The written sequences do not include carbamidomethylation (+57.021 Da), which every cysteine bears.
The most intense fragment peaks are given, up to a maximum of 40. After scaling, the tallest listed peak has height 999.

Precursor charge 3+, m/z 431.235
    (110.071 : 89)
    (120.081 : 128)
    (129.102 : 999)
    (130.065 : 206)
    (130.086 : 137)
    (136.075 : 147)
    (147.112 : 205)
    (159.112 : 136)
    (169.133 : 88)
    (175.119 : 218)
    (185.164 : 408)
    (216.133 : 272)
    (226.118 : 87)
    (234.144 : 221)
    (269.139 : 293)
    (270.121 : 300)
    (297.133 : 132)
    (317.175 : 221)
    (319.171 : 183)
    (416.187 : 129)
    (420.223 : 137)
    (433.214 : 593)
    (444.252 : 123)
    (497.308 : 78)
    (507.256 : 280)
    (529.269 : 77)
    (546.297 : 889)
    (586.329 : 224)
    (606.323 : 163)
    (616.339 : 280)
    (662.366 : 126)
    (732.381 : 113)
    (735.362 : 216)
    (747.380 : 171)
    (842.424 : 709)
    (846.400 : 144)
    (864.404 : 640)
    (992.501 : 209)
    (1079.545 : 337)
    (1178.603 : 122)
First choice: LVSKEEVSWSK (confidence 0.99)
PTMs: none
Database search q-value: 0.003
Protein: Titin (Ttn, A2ASS6)
Taxon: Mus musculus
Neutral mass: 1290.683 Da
Cleavage: one end was not made by the enzyme
Annotated peaks: 129.102 = y1-H2O+, 864.404 = y7+, 185.164 = a2+, 507.256 = y4+, 216.133 = y2-H2O+, 234.144 = y2+, 735.362 = y6+, 992.501 = y8+, 147.112 = y1+, 606.323 = y5+, 846.400 = y7-H2O+, 420.223 = y3+, 130.086 = y1-NH3+, 1178.603 = y10+

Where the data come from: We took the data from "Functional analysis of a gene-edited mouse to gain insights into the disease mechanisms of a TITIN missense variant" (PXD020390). The biological material was derived from Mus musculus. Sample conditions: material: heart. Protease: trypsin. Recorded on Q Exactive.